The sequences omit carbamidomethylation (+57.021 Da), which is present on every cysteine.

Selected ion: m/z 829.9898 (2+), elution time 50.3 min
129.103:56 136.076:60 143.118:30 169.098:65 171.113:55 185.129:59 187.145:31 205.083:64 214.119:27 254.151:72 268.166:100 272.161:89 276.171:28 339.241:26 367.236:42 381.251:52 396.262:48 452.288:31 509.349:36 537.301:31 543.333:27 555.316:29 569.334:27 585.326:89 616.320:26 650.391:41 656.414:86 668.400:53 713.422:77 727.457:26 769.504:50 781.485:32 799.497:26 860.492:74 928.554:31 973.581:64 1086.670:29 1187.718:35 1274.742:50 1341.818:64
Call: VATLSTLLFKPAVIAD
Reliability: confident
Other possibilities: none
Mass error: -0.2 ppm; Backbone bonds with an ion: 11 of 15; Measured neutral mass: 1657.965 Da; Residues whose order the peaks leave open: V1-A2, P11-V13, A15-D16
What each peak is: 143.118 = a2, 169.098 = internal-PA, 171.113 = b2, 185.129 = internal-IA, 205.083 = y2, 254.151 = b3-H2O, 268.166 = internal-PAV, 272.161 = b3, 276.171 = internal-FK, 367.236 = b4-H2O, 381.251 = internal-PAVI, 396.262 = internal-KPAV, 452.288 = internal-PAVIA, 555.316 = b6-H2O, 585.326 = y6, 668.400 = b7-H2O, 713.422 = y7, 781.485 = b8-H2O, 799.497 = b8, 860.492 = y8, 928.554 = b9-H2O, 973.581 = y9, 1086.670 = y10, 1187.718 = y11, 1274.742 = y12, 1341.818 = b13

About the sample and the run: Taxon: Homo sapiens. The data were collected using HCD fragmentation.